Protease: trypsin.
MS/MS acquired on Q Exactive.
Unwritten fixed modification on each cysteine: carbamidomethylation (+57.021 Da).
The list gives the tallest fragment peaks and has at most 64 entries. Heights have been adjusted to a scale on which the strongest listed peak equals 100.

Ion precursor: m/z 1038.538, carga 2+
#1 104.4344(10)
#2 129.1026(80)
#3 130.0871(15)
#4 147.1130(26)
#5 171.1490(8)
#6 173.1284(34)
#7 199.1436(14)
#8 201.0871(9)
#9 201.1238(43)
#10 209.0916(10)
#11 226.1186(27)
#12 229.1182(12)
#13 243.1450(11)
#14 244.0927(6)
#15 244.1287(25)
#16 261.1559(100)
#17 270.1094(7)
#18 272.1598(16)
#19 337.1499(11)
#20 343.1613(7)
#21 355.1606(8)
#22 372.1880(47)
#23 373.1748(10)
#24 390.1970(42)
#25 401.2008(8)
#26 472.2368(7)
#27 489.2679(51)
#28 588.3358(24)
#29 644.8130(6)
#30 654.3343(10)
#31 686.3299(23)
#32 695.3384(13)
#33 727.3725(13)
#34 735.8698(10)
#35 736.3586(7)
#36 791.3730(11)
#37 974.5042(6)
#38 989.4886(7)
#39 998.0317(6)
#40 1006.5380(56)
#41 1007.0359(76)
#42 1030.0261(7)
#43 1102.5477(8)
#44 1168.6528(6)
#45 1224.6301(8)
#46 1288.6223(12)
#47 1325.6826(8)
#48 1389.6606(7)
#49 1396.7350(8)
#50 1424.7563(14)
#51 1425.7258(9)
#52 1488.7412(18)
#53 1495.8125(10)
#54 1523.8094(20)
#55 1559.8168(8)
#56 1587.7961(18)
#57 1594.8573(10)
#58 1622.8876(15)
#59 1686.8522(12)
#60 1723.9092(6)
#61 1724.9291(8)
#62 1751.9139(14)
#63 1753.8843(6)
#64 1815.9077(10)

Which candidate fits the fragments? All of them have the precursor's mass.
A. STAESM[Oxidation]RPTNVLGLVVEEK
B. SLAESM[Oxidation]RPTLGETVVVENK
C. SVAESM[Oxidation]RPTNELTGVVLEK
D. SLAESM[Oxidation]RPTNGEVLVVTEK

Option: B; peptide: SLAESM[Oxidation]RPTLGETVVVENK. Count of matched b and y ions: 1 for A, 20 for B, 1 for C and 6 for D.

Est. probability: 99%
Peak labels: 129.1026 y1-H2O | 130.0871 y1-NH3 | 147.1130 y1 | 171.1490 int(VV-CO) | 173.1284 a2 | 199.1436 int(VV) | 201.0871 int(AE) | 201.1238 b2 | 229.1182 int(VE) | 243.1450 y2-H2O | 244.0927 int(EN) | 244.1287 y2-NH3 | 261.1559 y2 | 272.1598 b3 | 343.1613 int(VEN) | 372.1880 y3-H2O | 373.1748 y3-NH3 | 390.1970 y3 | 401.2008 b4 | 472.2368 y4-NH3 | 489.2679 y4 | 588.3358 y5 | 644.8130 b12(2+) | 686.3299 b13-H2O(2+) | 695.3384 b13(2+) | 727.3725 b7-CH4SO | 735.8698 b14-H2O(2+) | 736.3586 b14-NH3(2+) | 791.3730 b7 | 974.5042 y9 | 989.4886 b9 | 1006.5380 prec-CH4SO(2+) | 1007.0359 prec-CH4SO(2+) iso1 | 1030.0261 prec-NH3(2+) | 1102.5477 b10 | 1288.6223 b12 | 1389.6606 b13 | 1424.7563 y13-NH3 | 1488.7412 b14 | 1523.8094 b15-CH4SO | 1559.8168 a15 | 1587.7961 b15 | 1686.8522 b16 | 1751.9139 b17-CH4SO | 1815.9077 b17